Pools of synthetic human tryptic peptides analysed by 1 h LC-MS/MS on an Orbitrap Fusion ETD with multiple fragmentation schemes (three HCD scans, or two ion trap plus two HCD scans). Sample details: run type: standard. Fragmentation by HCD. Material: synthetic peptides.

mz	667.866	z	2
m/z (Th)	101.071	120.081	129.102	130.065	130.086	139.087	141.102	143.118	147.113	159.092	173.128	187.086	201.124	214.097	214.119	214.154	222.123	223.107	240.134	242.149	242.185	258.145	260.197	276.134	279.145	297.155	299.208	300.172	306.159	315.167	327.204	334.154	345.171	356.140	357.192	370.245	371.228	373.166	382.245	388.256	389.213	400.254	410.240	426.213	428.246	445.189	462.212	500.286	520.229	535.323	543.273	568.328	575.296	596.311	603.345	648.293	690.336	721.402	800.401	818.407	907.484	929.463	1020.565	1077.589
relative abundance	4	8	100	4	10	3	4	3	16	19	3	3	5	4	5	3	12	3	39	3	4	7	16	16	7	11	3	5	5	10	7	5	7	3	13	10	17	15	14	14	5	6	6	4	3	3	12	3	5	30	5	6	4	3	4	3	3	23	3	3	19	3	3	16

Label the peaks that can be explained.
y1 147.113
y2 260.197
y3 388.256
y4 535.323
y5 721.402
y6 907.484
y7 1020.565
y8 1077.589
y9^2 603.345
b2 258.145
b3 315.167
b4 428.246
y1-18 129.102
y1-17 130.086
y2-18 242.185
y3-18 370.245
y3-17 371.228
b2-18 240.134
b3-18 297.155
b4-18 410.240
b7-18 929.463
a4 400.254
int(QL-28) 214.154
int(QL) 242.149
int(FQ) 276.134
int(KGL) 299.208
int(LW) 300.172
int(WF-28) 306.159
int(WF) 334.154
int(WW-28) 345.171
int(GLW) 357.192
int(WW) 373.166
int(WFQ) 462.212
int(GLWW) 543.273
int(WFQL) 575.296
int(WWFQ) 648.293
imm(Q) 101.071
imm(F) 120.081
imm(W) 159.092

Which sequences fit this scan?
EKGLWWFQLK
Certainty: almost certain